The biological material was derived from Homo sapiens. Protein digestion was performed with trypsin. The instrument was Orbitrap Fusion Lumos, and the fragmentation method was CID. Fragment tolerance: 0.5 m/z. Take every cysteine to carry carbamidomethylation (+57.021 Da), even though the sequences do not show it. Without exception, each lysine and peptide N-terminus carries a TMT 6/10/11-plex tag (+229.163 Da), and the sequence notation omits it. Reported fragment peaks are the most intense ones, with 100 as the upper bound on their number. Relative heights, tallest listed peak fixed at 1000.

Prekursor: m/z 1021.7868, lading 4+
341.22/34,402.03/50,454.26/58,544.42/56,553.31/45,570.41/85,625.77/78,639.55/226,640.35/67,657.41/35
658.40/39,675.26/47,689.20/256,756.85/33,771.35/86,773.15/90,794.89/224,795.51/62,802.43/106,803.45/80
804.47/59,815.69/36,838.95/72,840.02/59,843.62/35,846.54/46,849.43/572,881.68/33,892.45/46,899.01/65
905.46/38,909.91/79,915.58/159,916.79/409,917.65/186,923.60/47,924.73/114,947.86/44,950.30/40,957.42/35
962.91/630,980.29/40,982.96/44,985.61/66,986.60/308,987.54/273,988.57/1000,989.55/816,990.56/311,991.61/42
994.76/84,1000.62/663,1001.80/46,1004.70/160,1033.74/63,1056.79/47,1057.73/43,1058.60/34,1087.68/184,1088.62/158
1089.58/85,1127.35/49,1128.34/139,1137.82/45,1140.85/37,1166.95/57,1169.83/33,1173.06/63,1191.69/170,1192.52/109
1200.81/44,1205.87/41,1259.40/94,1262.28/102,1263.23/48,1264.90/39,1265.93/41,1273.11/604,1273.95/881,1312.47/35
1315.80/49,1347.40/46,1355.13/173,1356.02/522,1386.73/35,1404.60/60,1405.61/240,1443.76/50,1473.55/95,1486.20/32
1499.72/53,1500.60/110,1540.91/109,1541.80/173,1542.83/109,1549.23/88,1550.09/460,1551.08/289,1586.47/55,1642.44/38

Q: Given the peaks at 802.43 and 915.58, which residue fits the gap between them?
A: The gap amounts to 113.15; the matching residue is leucine or isoleucine (L/I) at residue mass 113.08.

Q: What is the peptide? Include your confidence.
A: DSQNGAIAPGHVSVIRPPQNLYPENIVPSFSPGPSGR - 99%

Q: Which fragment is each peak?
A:
mz,ion
553.31,y6-17
570.41,y6
639.55,b11^2+
689.20,b12^2+
771.35,y15^2+
794.89,b21^3+
802.43,b6
915.58,b7
916.79,b16^2+
986.60,b8
988.57,y10
1004.70,b18-18^2+
1087.68,y11
1088.62,y11 13C
1127.35,y21^2+
1140.85,b10
1200.81,y12
1273.11,b22^2+
1355.13,y25^2+
1404.60,y26^2+
1443.76,y14
1540.91,y15
1549.23,b27^2+
1550.09,y29^2+

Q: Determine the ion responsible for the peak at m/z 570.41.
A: Identity of m/z 570.41: y6 - the last 6 residues (PGPSGR), charge 1+.

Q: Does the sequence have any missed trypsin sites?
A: The peptide contains none.

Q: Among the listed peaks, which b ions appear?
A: b6, b7, b8, b10, b11, b12, b16, b21, b22 and b27.